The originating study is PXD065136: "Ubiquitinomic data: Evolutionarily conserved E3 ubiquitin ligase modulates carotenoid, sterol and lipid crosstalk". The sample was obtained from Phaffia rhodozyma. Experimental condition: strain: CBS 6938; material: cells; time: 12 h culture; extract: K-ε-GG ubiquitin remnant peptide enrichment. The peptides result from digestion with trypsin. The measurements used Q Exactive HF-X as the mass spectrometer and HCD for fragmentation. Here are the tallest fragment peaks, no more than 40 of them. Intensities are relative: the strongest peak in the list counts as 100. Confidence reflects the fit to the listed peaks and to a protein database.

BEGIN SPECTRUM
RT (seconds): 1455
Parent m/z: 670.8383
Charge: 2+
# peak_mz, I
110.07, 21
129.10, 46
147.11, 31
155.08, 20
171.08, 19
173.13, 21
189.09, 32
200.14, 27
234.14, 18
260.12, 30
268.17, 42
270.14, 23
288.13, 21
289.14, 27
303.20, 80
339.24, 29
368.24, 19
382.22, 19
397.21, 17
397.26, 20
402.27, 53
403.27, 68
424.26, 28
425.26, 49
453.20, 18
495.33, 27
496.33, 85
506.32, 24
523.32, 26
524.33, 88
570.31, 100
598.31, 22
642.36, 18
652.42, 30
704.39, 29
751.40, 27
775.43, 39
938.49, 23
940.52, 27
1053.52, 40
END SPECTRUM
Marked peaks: 147.11 y1; 704.39 y7; 775.43 y8; 938.49 y9; 1053.52 y10; 189.09 b2; 129.10 y1-H2O; 171.08 b2-H2O; 270.14 b3-H2O
Best match: STVDYASAEAAKK
Match probability: 99%
Formula: C57H93N15O22 | Mass error: +0.1 ppm | Protein: Histone chaperone domain CHZ (A0A0F7SXL8) | Neutral mass: 1339.662 Da